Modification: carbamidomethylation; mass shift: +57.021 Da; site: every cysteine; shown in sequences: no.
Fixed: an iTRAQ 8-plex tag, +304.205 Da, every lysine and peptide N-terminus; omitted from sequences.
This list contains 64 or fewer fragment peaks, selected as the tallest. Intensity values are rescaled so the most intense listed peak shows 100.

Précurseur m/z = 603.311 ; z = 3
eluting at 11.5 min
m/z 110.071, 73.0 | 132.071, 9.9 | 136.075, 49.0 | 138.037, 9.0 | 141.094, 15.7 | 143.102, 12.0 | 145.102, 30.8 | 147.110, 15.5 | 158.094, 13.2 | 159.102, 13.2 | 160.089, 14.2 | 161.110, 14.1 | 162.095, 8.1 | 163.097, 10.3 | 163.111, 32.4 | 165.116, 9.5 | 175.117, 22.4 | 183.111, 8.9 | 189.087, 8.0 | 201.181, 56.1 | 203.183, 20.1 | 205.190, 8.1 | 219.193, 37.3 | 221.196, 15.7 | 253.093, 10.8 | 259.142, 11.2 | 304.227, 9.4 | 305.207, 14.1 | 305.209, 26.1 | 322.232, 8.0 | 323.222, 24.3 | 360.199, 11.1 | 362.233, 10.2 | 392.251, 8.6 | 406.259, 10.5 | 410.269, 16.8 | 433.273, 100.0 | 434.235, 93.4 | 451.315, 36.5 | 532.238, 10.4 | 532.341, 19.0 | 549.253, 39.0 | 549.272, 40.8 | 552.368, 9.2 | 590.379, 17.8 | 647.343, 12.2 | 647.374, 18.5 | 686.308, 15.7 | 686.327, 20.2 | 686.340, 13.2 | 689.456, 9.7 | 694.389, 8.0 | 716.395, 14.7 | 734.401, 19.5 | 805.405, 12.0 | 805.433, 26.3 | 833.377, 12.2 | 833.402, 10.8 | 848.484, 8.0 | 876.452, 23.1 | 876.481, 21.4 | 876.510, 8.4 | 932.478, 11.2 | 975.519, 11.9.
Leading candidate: QVDSAAVFHN[+0.9840]ASTR
Confidence: almost certain, 99%
Intensity explained: 40%; Bonds covered: 11 of 13; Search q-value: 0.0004; Precursor neutral mass: 1806.911 Da; Residues whose order the peaks leave open: A11-T13
Ions assigned: 175.117 = y1 +R | 434.235 = y4 +AST | 549.272 = y5 +N[+0.9840] | 686.327 = y6 +H | 833.402 = y7 +F | 433.273 = b1 +Q | 532.341 = b2 +V | 647.374 = b3 +D | 734.401 = b4 +S | 805.433 = b5 +A | 876.481 = b6 +A | 158.094 = y1-NH3 | 259.142 = y2-NH3 | 532.238 = y5-NH3 | 716.395 = b4-H2O | 848.484 = a6 | 110.071 = Imm-H

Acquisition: The biological material was derived from Arachis hypogaea. Recorded for this sample: run type: fraction series; material: shell; extract: high-pH reversed-phase peptide fraction; itraq channels: mixed treatment conditions. The sample was digested using trypsin. Run on TripleTOF 5600.